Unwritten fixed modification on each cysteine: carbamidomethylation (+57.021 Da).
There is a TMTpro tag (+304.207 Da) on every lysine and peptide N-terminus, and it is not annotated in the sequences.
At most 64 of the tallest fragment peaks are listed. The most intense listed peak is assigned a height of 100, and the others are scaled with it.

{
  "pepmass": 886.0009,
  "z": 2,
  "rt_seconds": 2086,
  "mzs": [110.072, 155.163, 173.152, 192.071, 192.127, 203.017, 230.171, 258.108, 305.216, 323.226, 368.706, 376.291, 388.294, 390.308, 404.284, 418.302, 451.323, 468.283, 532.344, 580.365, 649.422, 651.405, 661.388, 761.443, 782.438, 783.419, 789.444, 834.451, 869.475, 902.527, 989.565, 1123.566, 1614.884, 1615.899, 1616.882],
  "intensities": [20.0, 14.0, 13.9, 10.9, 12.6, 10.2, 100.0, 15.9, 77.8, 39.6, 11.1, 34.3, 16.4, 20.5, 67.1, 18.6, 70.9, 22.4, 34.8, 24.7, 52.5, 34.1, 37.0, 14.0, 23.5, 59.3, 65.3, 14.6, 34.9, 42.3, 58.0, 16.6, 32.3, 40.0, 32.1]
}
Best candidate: VQEQLSMAEK - 0.99
PTMs: only the fixed ones; Molecular formula: C64[13C]14H133N15[15N]4O24S; Monoisotopic mass: 1769.9843 Da; Error: +1.7 ppm; Matched intensity: 52%; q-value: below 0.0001; Protein: Leucine zipper transcription factor-like protein 1 (Lztfl1, Q9JHQ5); Position in protein: 250-259; Taxon: Mus musculus
Marked peaks: 258.108 internal QE, 305.216 intact tag, 376.291 a1+, 404.284 b1+, 451.323 y1+, 532.344 b2+, 580.365 y2+, 651.405 y3+, 661.388 b3+, 782.438 y4+, 789.444 b4+, 869.475 y5+, 902.527 b5+, 989.565 b6+

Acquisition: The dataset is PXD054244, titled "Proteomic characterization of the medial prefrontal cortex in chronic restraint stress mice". Organism of origin: Mus musculus. Experimental condition: material: medial prefrontal cortex. Peptides were generated by digestion with trypsin. Which instrument? Orbitrap Fusion Lumos.